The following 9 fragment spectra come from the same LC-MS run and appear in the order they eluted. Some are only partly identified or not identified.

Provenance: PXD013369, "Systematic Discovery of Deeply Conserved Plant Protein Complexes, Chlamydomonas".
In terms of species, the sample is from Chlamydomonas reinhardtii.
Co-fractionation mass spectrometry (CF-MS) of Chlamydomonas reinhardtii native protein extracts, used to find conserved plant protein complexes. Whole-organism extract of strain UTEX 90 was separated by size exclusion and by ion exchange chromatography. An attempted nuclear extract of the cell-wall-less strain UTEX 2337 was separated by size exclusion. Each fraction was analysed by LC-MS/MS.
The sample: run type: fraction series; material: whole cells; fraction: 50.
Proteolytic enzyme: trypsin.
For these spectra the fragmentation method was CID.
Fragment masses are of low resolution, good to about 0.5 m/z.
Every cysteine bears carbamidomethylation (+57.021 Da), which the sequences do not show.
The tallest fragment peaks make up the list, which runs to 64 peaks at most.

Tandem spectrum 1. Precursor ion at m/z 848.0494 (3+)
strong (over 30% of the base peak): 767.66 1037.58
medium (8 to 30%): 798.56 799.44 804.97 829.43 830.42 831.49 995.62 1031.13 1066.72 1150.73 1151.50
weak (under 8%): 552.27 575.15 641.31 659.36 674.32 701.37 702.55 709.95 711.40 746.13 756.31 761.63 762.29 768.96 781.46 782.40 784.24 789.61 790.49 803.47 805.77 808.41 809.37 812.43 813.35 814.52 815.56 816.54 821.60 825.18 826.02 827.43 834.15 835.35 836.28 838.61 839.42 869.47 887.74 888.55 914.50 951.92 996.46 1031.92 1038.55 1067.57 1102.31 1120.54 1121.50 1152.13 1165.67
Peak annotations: 869.47 is y7, 1031.13 is y19^2, 1066.72 is y20^2 +A, 1150.73 is y22^2 +PA, 767.66 is y22^3 or b9, 995.62 is b11 or y18^2
Best candidate: GALPAAASQNNGAAM[Oxidation]DTDEAEEVHR selected as M+1, good, 90% or GALPAAASQNN[Deamidated]GAAM[Oxidation]DTDEAEEVHR, speculative, 10%
A deamidated peptide is hard to tell from a heavier isotope of the unmodified one.

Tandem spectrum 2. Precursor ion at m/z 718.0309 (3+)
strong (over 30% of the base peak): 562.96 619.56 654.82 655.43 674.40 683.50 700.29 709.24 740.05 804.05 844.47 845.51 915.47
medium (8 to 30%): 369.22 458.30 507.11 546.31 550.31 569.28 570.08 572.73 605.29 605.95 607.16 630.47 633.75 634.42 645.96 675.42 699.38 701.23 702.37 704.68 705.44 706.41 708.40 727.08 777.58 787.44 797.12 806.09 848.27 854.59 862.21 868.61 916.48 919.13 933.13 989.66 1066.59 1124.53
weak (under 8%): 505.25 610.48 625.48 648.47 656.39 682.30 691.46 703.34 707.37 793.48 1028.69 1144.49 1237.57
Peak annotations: 546.31 is y4, 674.40 is y5 +Q, 787.44 is y6 +L, 844.47 is y7 +G, 915.47 is y8 +A, 458.30 is y8^2, 1028.69 is y9 +I, 706.41 is b6, 1124.53 is b10, 562.96 is b10^2, 1237.57 is b11 +I, 619.56 is b11^2, 654.82 is b12^2 +A, 683.50 is b13^2 +G, 740.05 is b14^2 +L, 804.05 is b15^2 +Q, 868.61 is b16^2 +E, 610.48 is b11-H2O^2, 645.96 is b12-H2O^2, 933.13 is b17^2 or y17-H2O^2, 989.66 is b18^2 or y18-H2O^2, 675.42 is y5 isotope, 707.37 is b6 isotope, 845.51 is y7 isotope, 916.48 is y8 isotope
Best candidate: RIHDAIMGDDIAGLQEELR, firm, 99%

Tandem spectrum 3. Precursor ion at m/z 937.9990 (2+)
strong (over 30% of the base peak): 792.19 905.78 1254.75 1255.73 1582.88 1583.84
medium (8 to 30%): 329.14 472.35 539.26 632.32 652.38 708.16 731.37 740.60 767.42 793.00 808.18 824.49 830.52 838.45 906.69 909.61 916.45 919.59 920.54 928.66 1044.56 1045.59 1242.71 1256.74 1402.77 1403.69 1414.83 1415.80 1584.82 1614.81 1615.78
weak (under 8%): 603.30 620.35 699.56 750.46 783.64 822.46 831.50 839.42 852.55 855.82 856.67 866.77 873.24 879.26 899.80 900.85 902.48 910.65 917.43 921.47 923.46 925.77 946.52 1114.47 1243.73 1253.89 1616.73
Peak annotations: 472.35 is y4, 632.32 is y5 +C, 731.37 is y6 +V, 1254.75 is y11, 1414.83 is y12 +C, 708.16 is y12^2, 1582.88 is y14 +PA, 792.19 is y14^2, 620.35 is b5, 1242.71 is b11, 1402.77 is b12 +C, 750.46 is b13^2 +P, 1614.81 is b14 +D, 808.18 is b14^2, 603.30 is b5-NH3, 830.52 is y7 or b7, 1044.56 is y9 or b9, 928.66 is precursor-H2O^2, 1243.73 is b11 isotope, 1255.73 is y11 isotope, 1403.69 is b12 isotope, 1415.80 is y12 isotope, 1583.84 is y14 isotope, 1615.78 is b14 isotope
Best candidate: YKPACPILTVVCPDIK selected as M+1, firm, 99%

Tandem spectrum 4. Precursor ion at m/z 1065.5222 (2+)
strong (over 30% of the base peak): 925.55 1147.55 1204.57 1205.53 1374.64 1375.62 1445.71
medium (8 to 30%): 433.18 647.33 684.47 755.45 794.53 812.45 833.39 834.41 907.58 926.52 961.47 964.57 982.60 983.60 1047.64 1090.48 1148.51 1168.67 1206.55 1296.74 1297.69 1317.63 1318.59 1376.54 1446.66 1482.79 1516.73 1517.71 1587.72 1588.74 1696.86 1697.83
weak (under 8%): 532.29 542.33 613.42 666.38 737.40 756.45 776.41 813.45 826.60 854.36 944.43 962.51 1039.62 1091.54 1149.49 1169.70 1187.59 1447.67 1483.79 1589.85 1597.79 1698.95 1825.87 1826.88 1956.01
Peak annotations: 433.18 is y3 +EER, 532.29 is y4 +V, 647.33 is y5 +D, 776.41 is y6 +E, 833.39 is y7 +G, 961.47 is y8 +Q, 1090.48 is y9 +E, 1147.55 is y10 +G, 1204.57 is y11 +G, 1317.63 is y12 +L, 1374.64 is y13 +G, 1445.71 is y14 +A, 1516.73 is y15 +A, 1587.72 is y16 +A, 542.33 is b5, 613.42 is b6 +A, 684.47 is b7 +A, 755.45 is b8 +A, 812.45 is b9 +G, 925.55 is b10 +L, 982.60 is b11 +G, 1039.62 is b12 +G, 1168.67 is b13 +E, 1296.74 is b14 +Q, 1482.79 is b16 +GE, 1597.79 is b17 +D, 1696.86 is b18 +V, 1825.87 is b19 +E, 944.43 is y8-NH3, 1187.59 is y11-NH3, 666.38 is b7-H2O, 737.40 is b8-H2O, 907.58 is b10-H2O, 964.57 is b11-H2O, 794.53 is b9-H2O or y16^2, 756.45 is b8 isotope, 813.45 is b9 isotope, 834.41 is y7 isotope, 926.52 is b10 isotope, 962.51 is y8 isotope, 983.60 is b11 isotope, 1091.54 is y9 isotope, 1148.51 is y10 isotope, 1169.70 is b13 isotope, 1205.53 is y11 isotope, 1297.69 is b14 isotope, 1318.59 is y12 isotope, 1375.62 is y13 isotope, 1446.66 is y14 isotope, 1483.79 is b16 isotope, 1517.71 is y15 isotope, 1588.74 is y16 isotope, 1697.83 is b18 isotope, 1826.88 is b19 isotope
Best candidate: SEILVAAAGLGGEQGEDVEER selected as M+1, firm, 99%

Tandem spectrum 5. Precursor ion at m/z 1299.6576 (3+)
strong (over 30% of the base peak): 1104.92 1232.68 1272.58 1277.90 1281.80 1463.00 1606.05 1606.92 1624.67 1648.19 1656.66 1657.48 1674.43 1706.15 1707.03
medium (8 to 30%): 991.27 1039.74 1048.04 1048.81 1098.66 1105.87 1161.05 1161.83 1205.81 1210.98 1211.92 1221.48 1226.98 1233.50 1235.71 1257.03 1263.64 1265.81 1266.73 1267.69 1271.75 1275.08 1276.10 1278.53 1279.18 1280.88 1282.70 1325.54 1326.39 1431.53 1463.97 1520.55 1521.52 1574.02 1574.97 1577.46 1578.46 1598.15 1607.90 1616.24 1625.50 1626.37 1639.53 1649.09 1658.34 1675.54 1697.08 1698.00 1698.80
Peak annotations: 1098.66 is y9, 1235.71 is y10 +H, 991.27 is y17^2, 1048.04 is y18^2 +N, 1161.05 is y20^2 +II, 1210.98 is y21^2 +V, 1325.54 is y23^2 +TQ, 1463.00 is y25^2 +M[Oxidation]Q, 1520.55 is y26^2 +D, 1577.46 is y27^2 +N, 1606.05 is y28^2 +G, 1656.66 is y29^2 +T, 1706.15 is y30^2 +V, 1232.68 is y33^3 +GNI, 1104.92 is y19^2 or y29^3
Best candidate: TVGNIVTGNDM[Oxidation]QTQVIINCGALACLHNLLMTNHKK selected as M+2, fair, 75% or TVGNIVTGNDM[Oxidation]QTQVIIN[Deamidated]CGALACLHNLLMTNHKK selected as M+1, speculative, 10%
A deamidated peptide is hard to tell from a heavier isotope of the unmodified one.

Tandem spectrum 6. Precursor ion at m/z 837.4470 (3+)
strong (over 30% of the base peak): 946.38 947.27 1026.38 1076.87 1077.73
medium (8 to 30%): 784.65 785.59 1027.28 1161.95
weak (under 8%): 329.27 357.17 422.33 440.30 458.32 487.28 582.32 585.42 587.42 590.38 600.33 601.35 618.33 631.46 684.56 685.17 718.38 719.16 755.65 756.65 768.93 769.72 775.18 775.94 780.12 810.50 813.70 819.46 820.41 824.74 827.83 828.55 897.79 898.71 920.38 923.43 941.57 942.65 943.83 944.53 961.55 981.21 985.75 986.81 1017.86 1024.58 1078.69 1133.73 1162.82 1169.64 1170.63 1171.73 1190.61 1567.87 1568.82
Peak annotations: 1169.64 is y10, 585.42 is y10^2, 1567.87 is y14, 784.65 is y14^2, 897.79 is y16^2 +IL, 946.38 is y17^2 +P, 1026.38 is y18^2 +C, 684.56 is y18^3, 1076.87 is y19^2 +T, 718.38 is y19^3, 1161.95 is y21^2 +GI, 357.17 is b4, 458.32 is b5 +T, 618.33 is b6 +C, 600.33 is b6-H2O, 1190.61 is b12-H2O, 329.27 is a4, 601.35 is b6-H2O isotope, 1170.63 is y10 isotope, 1568.82 is y14 isotope
Best candidate: SVGITCPILPGIMPIMTYGGFKR selected as M+2, good, 90%

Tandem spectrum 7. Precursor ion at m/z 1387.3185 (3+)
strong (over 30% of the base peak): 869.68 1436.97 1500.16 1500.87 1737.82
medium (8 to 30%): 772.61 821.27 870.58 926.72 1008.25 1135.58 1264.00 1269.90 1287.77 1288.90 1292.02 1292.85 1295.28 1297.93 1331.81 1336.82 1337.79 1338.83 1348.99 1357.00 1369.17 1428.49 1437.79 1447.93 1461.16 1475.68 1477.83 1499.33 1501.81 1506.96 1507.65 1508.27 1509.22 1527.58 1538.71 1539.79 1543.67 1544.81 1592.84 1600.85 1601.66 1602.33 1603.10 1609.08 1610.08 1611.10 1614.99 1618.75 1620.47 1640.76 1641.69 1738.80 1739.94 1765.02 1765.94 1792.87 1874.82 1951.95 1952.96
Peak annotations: 1447.93 is y12, 1436.97 is y24^2, 1792.87 is y31^2, 1874.82 is y32^2 +Y, 1287.77 is b12
Best candidate: SLVLYPSPEDSVPICCDLVYNPPPPADFFTQ[Deamidated]GTFCR, fair, 70% or SLVLYPSPEDSVPICCDLVYNPPPPADFFTQGTFCR selected as M+1, speculative, 15%
A deamidated peptide is hard to tell from a heavier isotope of the unmodified one.

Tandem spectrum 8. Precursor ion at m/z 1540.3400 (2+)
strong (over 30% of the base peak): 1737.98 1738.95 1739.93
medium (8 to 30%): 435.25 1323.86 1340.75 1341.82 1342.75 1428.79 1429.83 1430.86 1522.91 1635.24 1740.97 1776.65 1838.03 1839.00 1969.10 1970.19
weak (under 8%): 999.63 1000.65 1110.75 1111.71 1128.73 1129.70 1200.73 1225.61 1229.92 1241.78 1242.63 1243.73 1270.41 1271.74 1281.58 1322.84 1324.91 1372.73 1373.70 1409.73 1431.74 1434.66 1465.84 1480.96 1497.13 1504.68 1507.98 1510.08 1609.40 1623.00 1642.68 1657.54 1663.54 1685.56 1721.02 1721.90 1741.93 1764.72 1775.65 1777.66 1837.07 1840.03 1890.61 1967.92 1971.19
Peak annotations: 1129.70 is y10, 1200.73 is y11 +A, 1271.74 is y12 +A, 1372.73 is y13 +T, 1429.83 is y14 +G, 1738.95 is y17 +PLV, 1838.03 is y18 +V, 1969.10 is y19 +M, 1110.75 is b12, 1241.78 is b13 +M, 1340.75 is b14 +V, 1111.71 is y10-H2O, 1721.02 is y17-H2O, 1322.84 is b14-H2O, 1323.86 is b14-NH3, 1409.73 is a15, 1522.91 is a16, 1324.91 is b14-NH3 isotope, 1430.86 is y14 isotope, 1739.93 is y17 isotope, 1839.00 is y18 isotope, 1970.19 is y19 isotope
Best candidate: VLAGGSAVQLDVMVPLVGTAAELAN[Deamidated]QEGLVR selected as M+1, fair, 70% or VLAGGSAVQLDVMVPLVGTAAELANQ[Deamidated]EGLVR selected as M+1, speculative, 15%

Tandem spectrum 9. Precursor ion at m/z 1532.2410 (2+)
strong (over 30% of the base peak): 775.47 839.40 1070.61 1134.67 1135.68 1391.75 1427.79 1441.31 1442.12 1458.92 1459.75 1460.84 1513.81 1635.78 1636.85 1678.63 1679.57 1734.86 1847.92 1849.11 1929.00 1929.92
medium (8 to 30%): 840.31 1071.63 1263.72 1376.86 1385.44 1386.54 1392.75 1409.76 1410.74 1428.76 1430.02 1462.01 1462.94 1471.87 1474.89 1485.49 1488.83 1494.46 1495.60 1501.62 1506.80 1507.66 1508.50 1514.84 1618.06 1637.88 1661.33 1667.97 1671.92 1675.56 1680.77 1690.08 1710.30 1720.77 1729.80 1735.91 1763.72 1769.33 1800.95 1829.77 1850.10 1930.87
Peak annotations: 839.40 is y6, 1134.67 is y9 +PVV, 1263.72 is y10 +E, 1391.75 is y11 +Q, 1635.78 is y13 +LM, 1734.86 is y14 +V, 1847.92 is y15 +L, 1427.79 is b13, 1671.92 is b15 +LM, 1929.00 is b17 +QE, 1409.76 is b13-H2O, 840.31 is y6 isotope, 1135.68 is y9 isotope, 1392.75 is y11 isotope, 1410.74 is b13-H2O isotope, 1428.76 is b13 isotope, 1636.85 is y13 isotope, 1735.91 is y14 isotope, 1849.11 is y15 isotope, 1929.92 is b17 isotope
Best candidate: TLCEDGDPLDVLVLMQEPVVPM[Oxidation]CFLR selected as M+1, good, 90%